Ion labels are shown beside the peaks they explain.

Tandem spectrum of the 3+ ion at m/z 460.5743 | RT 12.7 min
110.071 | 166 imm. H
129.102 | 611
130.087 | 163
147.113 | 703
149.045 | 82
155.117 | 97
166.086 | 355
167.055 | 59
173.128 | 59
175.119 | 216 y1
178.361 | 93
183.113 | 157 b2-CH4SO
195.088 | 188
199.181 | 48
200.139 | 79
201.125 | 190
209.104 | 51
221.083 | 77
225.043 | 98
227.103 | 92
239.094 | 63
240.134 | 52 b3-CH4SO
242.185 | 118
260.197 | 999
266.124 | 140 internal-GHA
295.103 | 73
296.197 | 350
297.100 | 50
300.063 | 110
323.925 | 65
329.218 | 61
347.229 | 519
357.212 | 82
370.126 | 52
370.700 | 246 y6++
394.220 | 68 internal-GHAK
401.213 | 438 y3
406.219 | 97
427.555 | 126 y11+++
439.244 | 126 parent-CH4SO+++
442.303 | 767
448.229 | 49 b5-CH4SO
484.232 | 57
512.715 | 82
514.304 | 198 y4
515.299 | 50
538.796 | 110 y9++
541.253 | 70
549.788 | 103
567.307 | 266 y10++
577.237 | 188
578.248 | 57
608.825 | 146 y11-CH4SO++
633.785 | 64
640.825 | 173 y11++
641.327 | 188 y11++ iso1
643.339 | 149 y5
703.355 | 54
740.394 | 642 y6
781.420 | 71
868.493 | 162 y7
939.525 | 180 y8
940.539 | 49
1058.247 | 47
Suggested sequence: VM[Oxidation]GHAKPELPER [99%]
Molecular formula: C59H98N18O18S | Calculated mass: 1378.7027 Da | Precursor error: -1.2 ppm | Share of listed intensity explained: 35% | Bonds covered: 10 of 11 | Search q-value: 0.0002 | Protein match: UPF0250 protein VC_0945 (VC_0945, Q9KTF7) | Location: 24-35 | Species: Vibrio cholerae | Measured neutral mass: 1378.701 Da | Residues whose order the peaks leave open: P10-E11

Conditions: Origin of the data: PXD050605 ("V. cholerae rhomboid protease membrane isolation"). The sample is from Vibrio cholerae O1 biovar El Tor str. N16961. The sample: strain: N16961; material: membrane fraction; fraction: gel band 10. For digestion, trypsin was used. MS instrument: Orbitrap Fusion Lumos.